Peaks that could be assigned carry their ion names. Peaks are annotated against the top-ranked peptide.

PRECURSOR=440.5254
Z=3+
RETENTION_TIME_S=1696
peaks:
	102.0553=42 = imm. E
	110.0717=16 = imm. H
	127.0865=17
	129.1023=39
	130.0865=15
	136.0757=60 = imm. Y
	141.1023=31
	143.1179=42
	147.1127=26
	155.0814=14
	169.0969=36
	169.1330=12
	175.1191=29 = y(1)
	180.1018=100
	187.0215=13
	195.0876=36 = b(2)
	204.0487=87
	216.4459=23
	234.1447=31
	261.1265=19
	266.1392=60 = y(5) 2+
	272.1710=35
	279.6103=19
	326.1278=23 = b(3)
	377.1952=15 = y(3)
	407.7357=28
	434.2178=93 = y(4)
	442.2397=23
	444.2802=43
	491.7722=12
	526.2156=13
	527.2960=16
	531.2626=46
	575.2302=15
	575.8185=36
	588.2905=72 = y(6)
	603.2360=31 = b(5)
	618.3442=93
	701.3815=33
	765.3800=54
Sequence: GHMNYEGPGMAR - very high
Molecular formula: C54H82N18O17S2
Calculated mass: 1318.5547 Da
Precursor error: -0.2 ppm
Protein match: Serine/threonine-protein kinase WNK1 (Wnk1, P83741)

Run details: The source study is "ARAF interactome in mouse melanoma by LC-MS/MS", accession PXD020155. Material from Mus musculus was analysed. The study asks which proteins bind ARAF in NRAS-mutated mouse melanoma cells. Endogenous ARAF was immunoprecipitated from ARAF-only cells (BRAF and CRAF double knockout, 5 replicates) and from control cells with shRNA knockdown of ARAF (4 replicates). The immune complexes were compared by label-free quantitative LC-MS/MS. The sample: strain: NRAS-mutated mouse melanoma cells; material: cultured melanoma cells; medium: HAM F-12 with 10% fetal bovine serum; extract: anti-ARAF immunoprecipitation, on-bead tryptic digest. The sample was digested using trypsin. The fragmentation method was HCD, and the measurements were made on Q Exactive HF-X.